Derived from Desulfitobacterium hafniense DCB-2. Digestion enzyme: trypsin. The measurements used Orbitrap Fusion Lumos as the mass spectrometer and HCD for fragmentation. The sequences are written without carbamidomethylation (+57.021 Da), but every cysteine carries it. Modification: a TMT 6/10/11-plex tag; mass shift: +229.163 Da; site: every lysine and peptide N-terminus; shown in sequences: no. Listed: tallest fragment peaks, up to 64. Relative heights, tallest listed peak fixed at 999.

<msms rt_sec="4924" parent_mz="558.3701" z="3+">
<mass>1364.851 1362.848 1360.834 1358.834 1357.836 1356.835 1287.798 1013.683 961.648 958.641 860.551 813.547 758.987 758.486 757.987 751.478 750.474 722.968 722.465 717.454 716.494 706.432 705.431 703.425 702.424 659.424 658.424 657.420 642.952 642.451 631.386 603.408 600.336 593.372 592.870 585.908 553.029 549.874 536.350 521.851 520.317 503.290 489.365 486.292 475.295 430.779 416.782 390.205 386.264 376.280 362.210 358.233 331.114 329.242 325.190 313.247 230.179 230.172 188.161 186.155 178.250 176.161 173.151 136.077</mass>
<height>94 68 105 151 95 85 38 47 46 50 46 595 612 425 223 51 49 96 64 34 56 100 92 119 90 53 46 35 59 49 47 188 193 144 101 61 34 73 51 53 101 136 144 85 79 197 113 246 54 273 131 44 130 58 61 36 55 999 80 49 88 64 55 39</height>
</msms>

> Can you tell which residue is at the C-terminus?
K = lysine.

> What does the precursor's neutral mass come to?
Applying (m/z − 1.00728) × 3 yields 1672.088 Da.

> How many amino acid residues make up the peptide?
The peptide has 8 residues.

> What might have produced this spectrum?
CLKPLNLK
Confidence: confident, 99%
Close rivals: none

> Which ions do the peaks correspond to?
* 230.172 = cleaved tag
* 325.190 = internal PLN
* 362.210 = a1
* 376.280 = y1
* 390.205 = b1
* 430.779 = b3++
* 475.295 = a2
* 489.365 = y2
* 503.290 = b2
* 585.908 = y6++
* 592.870 = b6++
* 593.372 = b6++ isotope
* 603.408 = y3
* 642.451 = y7++
* 642.952 = y7++ isotope
* 716.494 = y4
* 813.547 = y5
* 860.551 = b3

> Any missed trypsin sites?
No missed sites.

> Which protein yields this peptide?
RNA polymerase, sigma 54 subunit, RpoN (Dhaf_4719, B8FXW3), residues 354 to 361.

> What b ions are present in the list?
b1, b2, b3 and b6.